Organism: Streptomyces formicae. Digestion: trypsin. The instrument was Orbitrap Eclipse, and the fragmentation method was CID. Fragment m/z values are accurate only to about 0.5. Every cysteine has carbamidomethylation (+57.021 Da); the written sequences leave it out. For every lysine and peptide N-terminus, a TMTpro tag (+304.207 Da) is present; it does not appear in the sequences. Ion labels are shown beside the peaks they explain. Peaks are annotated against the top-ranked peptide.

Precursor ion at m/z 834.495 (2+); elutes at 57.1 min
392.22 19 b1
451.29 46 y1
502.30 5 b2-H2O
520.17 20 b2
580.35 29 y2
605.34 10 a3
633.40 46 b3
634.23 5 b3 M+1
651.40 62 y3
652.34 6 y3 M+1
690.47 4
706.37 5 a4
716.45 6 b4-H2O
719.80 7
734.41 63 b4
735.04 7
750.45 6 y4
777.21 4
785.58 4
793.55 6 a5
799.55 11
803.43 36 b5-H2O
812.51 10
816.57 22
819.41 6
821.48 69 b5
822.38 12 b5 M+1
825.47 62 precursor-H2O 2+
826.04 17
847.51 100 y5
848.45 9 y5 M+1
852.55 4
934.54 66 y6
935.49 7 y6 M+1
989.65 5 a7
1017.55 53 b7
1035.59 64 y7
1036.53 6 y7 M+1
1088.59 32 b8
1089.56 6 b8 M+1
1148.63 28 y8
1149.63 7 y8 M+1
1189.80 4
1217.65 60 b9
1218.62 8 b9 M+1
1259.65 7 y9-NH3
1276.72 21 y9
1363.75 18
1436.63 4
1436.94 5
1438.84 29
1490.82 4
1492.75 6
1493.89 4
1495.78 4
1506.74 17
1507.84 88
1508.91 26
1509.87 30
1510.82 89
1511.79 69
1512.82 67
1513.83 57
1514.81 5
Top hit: SQLTSPVAEK
ID confidence: almost certain
Mods: only the fixed ones
Calculated monoisotopic mass: 1666.9751 Da
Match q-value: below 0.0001
Observed mass: 1666.975 Da
Order taken from the database: none